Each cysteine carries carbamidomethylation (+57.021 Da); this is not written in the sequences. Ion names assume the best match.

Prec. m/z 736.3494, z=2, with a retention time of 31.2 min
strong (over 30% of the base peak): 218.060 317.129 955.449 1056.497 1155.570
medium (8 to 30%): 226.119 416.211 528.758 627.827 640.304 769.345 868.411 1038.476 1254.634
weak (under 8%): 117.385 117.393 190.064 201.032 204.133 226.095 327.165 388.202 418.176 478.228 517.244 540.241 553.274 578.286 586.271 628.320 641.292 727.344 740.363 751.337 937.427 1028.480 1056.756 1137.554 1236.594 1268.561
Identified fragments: [(317.13, "b3"), (1155.57, "y11"), (955.45, "y9"), (218.06, "b2"), (416.21, "y4"), (769.35, "y7"), (868.41, "y8"), (1254.63, "y12"), (1038.48, "b10-H2O"), (640.30, "y6"), (627.83, "y12^2"), (528.76, "y10^2"), (517.24, "b5"), (204.13, "y2"), (578.29, "y11^2"), (1268.56, "b12"), (553.27, "y5"), (727.34, "prec-H2O^2"), (751.34, "y7-H2O"), (586.27, "b6-H2O"), (478.23, "y9^2"), (937.43, "y9-H2O"), (1137.55, "y11-H2O"), (190.06, "a2")]
Proposed sequence: GCVVTSVESHPDGK - 99%
Mass error: +4.7 ppm
Matched intensity: 67%
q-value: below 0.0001
Precursor neutral mass: 1470.684 Da
Residues whose order the peaks leave open: G1-C2, P11-D12, G13-K14

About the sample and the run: Digestion of the proteins employed trypsin. Which instrument and fragmentation? Orbitrap Fusion Lumos and HCD.